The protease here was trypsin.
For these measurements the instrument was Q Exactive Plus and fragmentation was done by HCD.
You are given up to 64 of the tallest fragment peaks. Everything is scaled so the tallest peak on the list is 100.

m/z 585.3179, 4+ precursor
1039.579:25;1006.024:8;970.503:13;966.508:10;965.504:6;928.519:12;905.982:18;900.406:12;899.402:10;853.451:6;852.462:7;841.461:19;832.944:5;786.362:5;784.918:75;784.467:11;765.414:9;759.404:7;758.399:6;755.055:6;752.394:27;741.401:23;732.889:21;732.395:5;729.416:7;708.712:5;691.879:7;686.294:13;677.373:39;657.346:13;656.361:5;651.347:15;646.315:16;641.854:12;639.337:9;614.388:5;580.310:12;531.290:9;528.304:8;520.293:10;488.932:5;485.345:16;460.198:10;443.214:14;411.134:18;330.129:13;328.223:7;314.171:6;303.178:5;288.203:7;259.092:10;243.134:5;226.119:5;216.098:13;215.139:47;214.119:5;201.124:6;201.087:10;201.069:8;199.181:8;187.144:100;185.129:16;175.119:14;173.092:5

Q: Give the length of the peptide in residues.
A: Peptide length = 21 residues.

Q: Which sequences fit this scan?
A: {"TLLAEEISQADKPQAEEPLKK": 0.99}

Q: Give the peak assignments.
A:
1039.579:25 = y9;1006.024:8 = y18++;970.503:13 = y17++;966.508:10 = unknown;965.504:6 = unknown;928.519:12 = unknown;905.982:18 = y16++;900.406:12 = unknown;899.402:10 = unknown;853.451:6 = unknown;852.462:7 = unknown;841.461:19 = y15++;832.944:5 = y15-NH3++;786.362:5 = unknown;784.918:75 = y14++;784.467:11 = unknown;765.414:9 = unknown;759.404:7 = unknown;758.399:6 = unknown;755.055:6 = unknown;752.394:27 = unknown;741.401:23 = y13++;732.889:21 = y13-NH3++;732.395:5 = y13-H2O++;729.416:7 = unknown;708.712:5 = y19+++;691.879:7 = unknown;686.294:13 = unknown;677.373:39 = y12++;657.346:13 = b6;656.361:5 = unknown;651.347:15 = unknown;646.315:16 = unknown;641.854:12 = y11++;639.337:9 = b6-H2O;614.388:5 = y5;580.310:12 = unknown;531.290:9 = unknown;528.304:8 = b5;520.293:10 = y9++;488.932:5 = unknown;485.345:16 = y4;460.198:10 = unknown;443.214:14 = internal-LAEE;411.134:18 = unknown;330.129:13 = internal-AEE;328.223:7 = b3;314.171:6 = internal-LAE;303.178:5 = unknown;288.203:7 = unknown;259.092:10 = internal-EE;243.134:5 = internal-EI;226.119:5 = internal-PQ;216.098:13 = internal-SQ;215.139:47 = b2;214.119:5 = unknown;201.124:6 = internal-IS;201.087:10 = internal-AE;201.069:8 = unknown;199.181:8 = unknown;187.144:100 = a2;185.129:16 = internal-LA;175.119:14 = unknown;173.092:5 = internal-AE-CO

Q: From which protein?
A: SD02518p (CG10355, Q8T9G2), residues 405 to 425; the same sequence is also encoded elsewhere (other genes: 1).

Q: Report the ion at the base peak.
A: You are looking at a2 at m/z 187.144, which corresponds to the first 2 residues (TL), charge 1+, minus CO.

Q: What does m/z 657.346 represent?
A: m/z 657.346 is b6: the first 6 residues (TLLAEE), charge 1+.

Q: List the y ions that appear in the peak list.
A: y4, y5, y9, y11, y12, y13, y14, y15, y16, y17, y18 and y19.